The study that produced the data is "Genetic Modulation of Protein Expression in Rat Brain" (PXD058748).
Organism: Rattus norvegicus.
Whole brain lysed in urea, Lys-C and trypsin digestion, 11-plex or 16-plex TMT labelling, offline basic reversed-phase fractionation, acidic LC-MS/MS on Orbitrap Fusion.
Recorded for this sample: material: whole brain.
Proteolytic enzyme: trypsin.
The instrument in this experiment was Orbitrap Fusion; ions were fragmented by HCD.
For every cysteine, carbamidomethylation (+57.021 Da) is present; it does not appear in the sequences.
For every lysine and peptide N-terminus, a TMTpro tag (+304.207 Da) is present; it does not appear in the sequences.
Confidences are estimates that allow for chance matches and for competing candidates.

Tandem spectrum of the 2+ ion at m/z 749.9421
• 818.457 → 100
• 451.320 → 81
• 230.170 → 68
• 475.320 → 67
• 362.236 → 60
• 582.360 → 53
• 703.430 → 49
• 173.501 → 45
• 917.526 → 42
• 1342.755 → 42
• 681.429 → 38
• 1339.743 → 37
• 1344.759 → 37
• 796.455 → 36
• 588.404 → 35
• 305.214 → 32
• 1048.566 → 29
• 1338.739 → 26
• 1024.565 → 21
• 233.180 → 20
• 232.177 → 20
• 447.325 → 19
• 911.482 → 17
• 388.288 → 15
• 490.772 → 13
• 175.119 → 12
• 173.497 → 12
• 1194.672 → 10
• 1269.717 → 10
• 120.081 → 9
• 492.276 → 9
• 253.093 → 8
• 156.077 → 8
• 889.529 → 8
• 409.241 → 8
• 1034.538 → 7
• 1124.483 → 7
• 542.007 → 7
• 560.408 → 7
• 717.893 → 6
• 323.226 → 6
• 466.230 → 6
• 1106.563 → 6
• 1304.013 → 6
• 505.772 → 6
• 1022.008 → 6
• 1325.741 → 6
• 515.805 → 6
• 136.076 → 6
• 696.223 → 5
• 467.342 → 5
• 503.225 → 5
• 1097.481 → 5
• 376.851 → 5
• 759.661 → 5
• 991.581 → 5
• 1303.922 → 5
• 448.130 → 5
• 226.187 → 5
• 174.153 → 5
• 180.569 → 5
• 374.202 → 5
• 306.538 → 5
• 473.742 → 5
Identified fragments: 451.32 y1, 582.36 y2, 681.43 y3, 796.46 y4, 911.48 y5, 1024.57 y6, 362.24 b1, 475.32 b2, 588.40 b3, 703.43 b4, 818.46 b5, 917.53 b6, 1048.57 b7, 447.33 a2, 560.41 a3, 889.53 a6, 305.21 tag ion
Peptide: GIIDDVMK
Confidence: almost certain, 99%
Monoisotopic mass: 1497.8722 Da
Precursor mass error: -1.7 ppm
Backbone bonds with an ion: 7 of 7
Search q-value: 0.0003
Protein's organism: Rattus norvegicus
Residues the ladder does not order: none